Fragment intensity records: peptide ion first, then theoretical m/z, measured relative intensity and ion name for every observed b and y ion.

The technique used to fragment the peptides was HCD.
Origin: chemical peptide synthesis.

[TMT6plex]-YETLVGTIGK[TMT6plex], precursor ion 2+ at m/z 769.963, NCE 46
376.276: 250 (y(1))
393.234: 579 (b(1))
433.297: 480 (y(2))
522.276: 999 (b(2))
546.381: 150 (y(3))
623.324: 889 (b(3))
647.429: 70 (y(4))
704.450: 190 (y(5))
736.408: 370 (b(4))
803.519: 70 (y(6))
835.476: 120 (b(5))
892.498: 100 (b(6))
916.603: 20 (y(7))
993.545: 30 (b(7))
1017.651: 10 (y(8))

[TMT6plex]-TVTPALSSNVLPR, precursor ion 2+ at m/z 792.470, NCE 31
175.119: 30 (y(1))
272.172: 100 (y(2))
331.218: 270 (b(1))
385.256: 40 (y(3))
430.286: 310 (b(2))
484.324: 20 (y(4))
531.334: 470 (b(3))
685.399: 50 (y(6))
699.424: 90 (b(5))
772.431: 100 (y(7))
812.508: 140 (b(6))
885.515: 60 (y(8))
899.540: 40 (b(7))
956.552: 50 (y(9))
986.572: 30 (b(8))
1053.605: 999 (y(10))
1100.615: 100 (b(9))
1154.653: 500 (y(11))
1199.683: 140 (b(10))
1253.721: 390 (y(12))
1312.767: 190 (b(11))

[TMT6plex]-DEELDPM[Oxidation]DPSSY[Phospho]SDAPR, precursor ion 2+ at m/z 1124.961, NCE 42
175.119: 300 (y(1))
272.172: 300 (y(2))
343.209: 999 (y(3))
345.197: 430 (b(1))
458.236: 50 (y(4))
474.240: 350 (b(2))
545.268: 30 (y(5))
603.282: 649 (b(3))
716.366: 200 (b(4))
831.393: 889 (b(5))
875.329: 60 (y(7))
928.446: 20 (b(6))
1059.414: 519 (y(9))
1174.441: 10 (y(10))

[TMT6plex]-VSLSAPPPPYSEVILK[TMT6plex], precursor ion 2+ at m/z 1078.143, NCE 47
329.239: 669 (b(1))
376.276: 430 (y(1))
416.271: 999 (b(2))
489.360: 350 (y(2))
529.355: 569 (b(3))
602.444: 200 (y(3))
616.387: 779 (b(4))
637.882: 50 (y(9)++)
686.408: 10 (y(10)++)
687.424: 280 (b(5))
701.512: 70 (y(4))
784.477: 40 (b(6))
830.555: 30 (y(5))
917.587: 50 (y(6))
1080.650: 20 (y(7))
1177.703: 30 (y(8))
1274.756: 20 (y(9))

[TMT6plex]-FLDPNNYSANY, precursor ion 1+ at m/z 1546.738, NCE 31
377.239: 120 (b(1))
490.323: 100 (b(2))
605.350: 999 (b(3))
702.402: 10 (b(4))
816.445: 60 (b(5))
930.488: 120 (b(6))
942.395: 30 (y(8))
1093.552: 80 (b(7))
1180.584: 70 (b(8))
1251.621: 30 (b(9))
1365.664: 30 (b(10))